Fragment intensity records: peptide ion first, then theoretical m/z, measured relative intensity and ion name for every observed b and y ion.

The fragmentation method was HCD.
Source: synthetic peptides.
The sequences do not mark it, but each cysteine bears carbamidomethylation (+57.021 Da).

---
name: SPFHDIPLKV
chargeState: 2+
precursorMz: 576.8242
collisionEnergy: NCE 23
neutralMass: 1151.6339
masses: [118.086,185.092,246.181,332.160,397.695,411.248,456.318,469.219,484.782,518.285,533.308,569.402,584.246,684.429,697.330,794.383,821.488,907.467,968.556]
heights: [6,6,32,6,9,7,31,10,22,23,11,12,15,10,62,4,14,100,7]
ann: ["y1","b2","y2","b3","b7++","y7++","y4","b4","y8++","b9++","y9++","y5","b5","y6","b6","b7","y7","b8","y8"]

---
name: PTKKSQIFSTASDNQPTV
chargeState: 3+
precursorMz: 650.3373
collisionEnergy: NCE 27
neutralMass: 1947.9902
masses: [118.086,199.108,219.134,316.187,327.203,392.240,444.245,455.298,465.774,509.290,559.814,595.332,638.848,670.388,696.362,753.383,783.472,817.413,865.939,916.463,930.541,1017.573,1189.658]
heights: [3,24,11,77,2,5,1,1,10,5,6,15,8,2,17,20,5,100,1,3,4,2,1]
ann: ["y1","b2","y2","y3","b3","b7++","y4","b4","b8++","b9++","b10++","b11++","b12++","b6","b13++","b14++","b7","b15++","b16++","b17++","b8","b9","b11"]

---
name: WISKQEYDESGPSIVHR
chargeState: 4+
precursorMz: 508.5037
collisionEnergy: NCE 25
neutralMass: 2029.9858
masses: [156.593,175.119,206.127,262.669,300.171,312.178,354.711,383.222,386.703,387.203,411.246,420.539,426.738,468.235,491.259,524.330,525.748,548.773,577.948,590.269,611.362,615.643,619.632,630.304,633.786,662.296,694.826,708.415,710.823,754.339,758.855,765.437,772.399,822.902,852.469,866.418]
heights: [1,8,6,4,16,17,31,19,1,2,36,2,19,1,11,15,2,23,100,2,19,46,1,10,1,3,6,12,1,1,8,7,4,2,4,1]
ann: ["y2++","y1","y3++","y4++","b2","y2","y6++","y7++","b6++","b3","y3","y11+++","y8++","b7++","y9++","y4","b8++","y10++","y15+++","b9++","y5","y16+++","b16+++","y11++","b10++","b11++","y12++","y6","b12++","b13++","y13++","y7","b6","y14++","y8","y15++"]

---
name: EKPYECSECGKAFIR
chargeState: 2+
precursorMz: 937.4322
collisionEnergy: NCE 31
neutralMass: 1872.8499
masses: [175.119,258.145,288.203,355.198,435.271,506.309,518.261,614.284,634.404,647.304,678.805,691.425,760.337,808.863,851.456,872.911,980.498,1067.530,1227.561,1356.604,1519.667,1616.720]
heights: [7,1,3,1,4,6,2,2,2,2,6,4,6,100,7,5,4,9,14,10,4,11]
ann: ["y1","b2","y2","b3","y3","y4","b4","y10++","y5","b5","y11++","y6","y12++","y13++","y7","y14++","y8","y9","y10","y11","y12","y13"]

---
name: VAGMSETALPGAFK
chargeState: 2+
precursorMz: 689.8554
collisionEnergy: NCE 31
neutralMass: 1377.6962
masses: [147.113,171.113,228.134,294.181,359.175,422.240,519.293,632.377,703.414,804.461,933.504,1020.536,1151.577,1208.598,1279.635]
heights: [24,30,50,12,4,4,100,21,19,42,19,52,7,21,5]
ann: ["y1","b2","b3","y2","b4","y4","y5","y6","y7","y8","y9","y10","y11","y12","y13"]

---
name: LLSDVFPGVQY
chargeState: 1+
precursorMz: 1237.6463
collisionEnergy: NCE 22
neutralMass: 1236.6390
masses: [310.140,528.303,563.282,675.371,710.351,772.424,829.445,928.514,1056.572]
heights: [1,2,100,6,15,1,2,15,6]
ann: ["y2","b5","y5","b6","y6","b7","b8","b9","b10"]

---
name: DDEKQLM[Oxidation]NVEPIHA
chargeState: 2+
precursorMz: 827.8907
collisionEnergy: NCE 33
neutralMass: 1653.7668
masses: [227.114,231.061,340.198,360.104,437.251,488.199,495.713,545.248,566.293,616.257,648.342,665.362,712.864,729.341,779.405,783.367,876.377,926.440,990.420,1039.524,1089.488,1167.583,1218.531,1428.667]
heights: [100,11,5,7,44,5,2,2,8,13,3,2,3,7,7,1,3,6,2,6,2,3,3,1]
ann: ["y2","b2","y3","b3","y4","b4","b8++","b9++","y5","b5","y11++","y6","y12++","b6","y7","b13++","b7","y8","b8","y9","b9","y10","b10","b12"]

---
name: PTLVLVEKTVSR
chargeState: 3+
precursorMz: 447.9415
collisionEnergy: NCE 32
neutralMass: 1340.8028
masses: [175.119,199.108,262.151,295.685,312.192,360.206,361.219,409.740,411.260,462.267,466.282,515.816,524.344,572.358,590.362,622.882,719.405,818.473,931.557,1030.625]
heights: [15,27,16,12,22,9,26,18,35,100,54,42,25,35,64,44,97,73,69,31]
ann: ["y1","b2","y2","y5++","b3","y6++","y3","y7++","b4","y4","y8++","y9++","b5","y10++","y5","y11++","y6","y7","y8","y9"]

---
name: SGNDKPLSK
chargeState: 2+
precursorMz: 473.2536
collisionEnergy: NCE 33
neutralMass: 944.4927
masses: [145.061,147.113,234.145,259.104,344.205,347.229,374.131,401.227,429.738,444.282,502.226,572.377,599.278,687.404,712.362,799.394,801.446,858.468]
heights: [31,44,62,10,9,11,22,24,42,100,8,32,6,39,19,11,18,7]
ann: ["b2","y1","y2","b3","y6++","y3","b4","y7++","y8++","y4","b5","y5","b6","y6","b7","b8","y7","y8"]